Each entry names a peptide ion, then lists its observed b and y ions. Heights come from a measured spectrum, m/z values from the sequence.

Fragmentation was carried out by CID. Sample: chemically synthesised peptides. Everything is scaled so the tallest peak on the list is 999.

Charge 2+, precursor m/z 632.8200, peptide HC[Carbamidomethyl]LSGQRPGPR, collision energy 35
<pre>
298.097: 197 "b2"
411.181: 49 "b3"
420.201: 33 "b7²⁺"
426.246: 311 "y4"
427.733: 115 "y8²⁺"
545.764: 98 "b10²⁺"
555.234: 999 "b5"
564.291: 197 "y10²⁺"
683.293: 65 "b6"
710.406: 82 "y6"
767.427: 65 "y7"
839.394: 377 "b7"
854.459: 115 "y8"
967.543: 98 "y9"
1090.521: 33 "b10"
1127.574: 49 "y10"
</pre>

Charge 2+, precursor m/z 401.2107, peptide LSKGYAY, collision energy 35
<pre>
182.081: 689 "y1"
193.624: 20 "b4²⁺"
201.123: 120 "b2"
253.118: 130 "y2"
310.674: 20 "b6²⁺"
329.218: 20 "b3"
386.240: 30 "b4"
473.203: 20 "y4"
549.303: 140 "b5"
601.298: 360 "y5"
620.340: 999 "b6"
688.330: 440 "y6"
</pre>

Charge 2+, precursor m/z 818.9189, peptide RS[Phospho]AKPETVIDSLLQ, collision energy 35
<pre>
260.160: 100 "y2"
324.107: 50 "b2"
395.144: 60 "b3"
425.695: 230 "b7²⁺"
460.277: 170 "y4"
523.239: 500 "b4"
531.771: 120 "b9²⁺"
575.304: 50 "y5"
589.284: 60 "b10²⁺"
620.292: 50 "b5"
621.851: 20 "y11²⁺"
632.800: 70 "b11²⁺"
657.369: 20 "y12²⁺"
688.388: 170 "y6"
689.342: 260 "b12²⁺"
740.868: 110 "y13²⁺"
745.884: 999 "b13²⁺"
749.334: 50 "b6"
787.456: 270 "y7"
850.382: 40 "b7"
888.504: 50 "y8"
949.450: 60 "b8"
1062.534: 230 "b9"
1114.599: 290 "y10"
1177.561: 180 "b10"
1313.731: 70 "y12"
1377.677: 180 "b12"
1490.761: 20 "b13"
</pre>

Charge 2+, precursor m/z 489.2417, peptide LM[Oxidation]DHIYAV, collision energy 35
<pre>
189.123: 210 "y2"
261.127: 70 "b2"
352.187: 90 "y3"
376.154: 110 "b3"
395.184: 170 "b6²⁺"
430.702: 999 "b7²⁺"
432.700: 30 "y7²⁺"
465.271: 20 "y4"
513.213: 50 "b4"
626.297: 220 "b5"
717.357: 90 "y6"
789.360: 539 "b6"
860.397: 739 "b7"
864.392: 20 "y7"
</pre>

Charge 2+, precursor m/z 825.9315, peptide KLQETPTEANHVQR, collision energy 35
<pre>
242.186: 20 "b2"
303.178: 30 "y2"
370.245: 20 "b3"
402.246: 30 "y3"
464.243: 20 "b8²⁺"
499.287: 40 "b4"
526.268: 40 "y9²⁺"
539.305: 90 "y4"
576.791: 10 "y10²⁺"
600.335: 140 "b5"
653.348: 80 "y5"
697.388: 150 "b6"
705.342: 50 "y12²⁺"
724.385: 160 "y6"
738.876: 10 "b13²⁺"
761.884: 220 "y13²⁺"
798.436: 20 "b7"
853.427: 40 "y7"
927.478: 90 "b8"
954.475: 50 "y8"
998.515: 30 "b9"
1051.528: 999 "y9"
1112.558: 40 "b10"
1152.576: 390 "y10"
1249.617: 40 "b11"
1281.618: 130 "y11"
1348.686: 50 "b12"
1409.677: 50 "y12"
1476.744: 50 "b13"
1522.761: 20 "y13"
</pre>

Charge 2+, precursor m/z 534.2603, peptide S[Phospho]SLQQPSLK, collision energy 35
<pre>
255.038: 20 "b2"
260.197: 30 "y2"
347.229: 20 "y3"
350.703: 60 "y6²⁺"
368.122: 250 "b3"
407.245: 50 "y7²⁺"
444.282: 999 "y4"
496.180: 300 "b4"
572.340: 529 "y5"
624.239: 480 "b5"
700.399: 659 "y6"
808.324: 10 "b7"
813.483: 40 "y7"
921.408: 50 "b8"
</pre>

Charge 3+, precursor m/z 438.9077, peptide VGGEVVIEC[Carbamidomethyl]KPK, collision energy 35
<pre>
157.097: 20 "b2"
387.713: 30 "y6²⁺"
486.781: 20 "y8²⁺"
532.291: 20 "y4"
541.298: 30 "b6"
579.813: 280 "y10²⁺"
608.324: 999 "y11²⁺"
661.334: 30 "y5"
774.418: 20 "y6"
</pre>